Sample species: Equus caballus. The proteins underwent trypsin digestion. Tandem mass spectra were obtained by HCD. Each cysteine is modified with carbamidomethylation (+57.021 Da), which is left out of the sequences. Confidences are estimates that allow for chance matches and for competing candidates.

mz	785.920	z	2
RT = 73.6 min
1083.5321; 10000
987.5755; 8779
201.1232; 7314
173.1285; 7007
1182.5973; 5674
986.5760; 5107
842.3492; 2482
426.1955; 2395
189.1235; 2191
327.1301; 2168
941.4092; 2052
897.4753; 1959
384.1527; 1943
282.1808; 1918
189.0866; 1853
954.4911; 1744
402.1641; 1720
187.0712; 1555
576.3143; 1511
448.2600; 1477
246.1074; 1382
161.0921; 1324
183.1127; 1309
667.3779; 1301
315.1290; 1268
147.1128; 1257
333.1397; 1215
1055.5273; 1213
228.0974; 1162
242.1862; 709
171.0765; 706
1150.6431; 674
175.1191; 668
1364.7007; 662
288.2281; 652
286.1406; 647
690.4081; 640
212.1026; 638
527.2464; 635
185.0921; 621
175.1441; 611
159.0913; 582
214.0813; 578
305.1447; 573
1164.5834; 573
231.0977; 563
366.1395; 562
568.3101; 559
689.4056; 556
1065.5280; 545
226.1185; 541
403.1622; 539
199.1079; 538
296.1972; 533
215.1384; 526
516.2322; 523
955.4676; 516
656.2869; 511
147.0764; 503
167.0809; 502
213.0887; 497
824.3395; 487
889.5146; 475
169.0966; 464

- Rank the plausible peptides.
  * KLPNDVTEGEVISLG, 99%

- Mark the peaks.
  189.1235 (y2+), 242.1862 (b2+), 568.3101 (b5+), 667.3779 (b6+), 897.4753 (b8+), 954.4911 (b9+), 1083.5321 (b10+), 1182.5973 (b11+), 1065.5280 (b10-H2O+), 1164.5834 (b11-H2O+), 1364.7007 (b13-H2O+), 286.1406 (internal GEV), 327.1301 (internal PND), 426.1955 (internal PNDV), 527.2464 (internal PNDVT), 656.2869 (internal PNDVTE)

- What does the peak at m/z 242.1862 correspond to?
  At m/z 242.1862: b2+, corresponding to the first 2 residues (KL), charge 1+.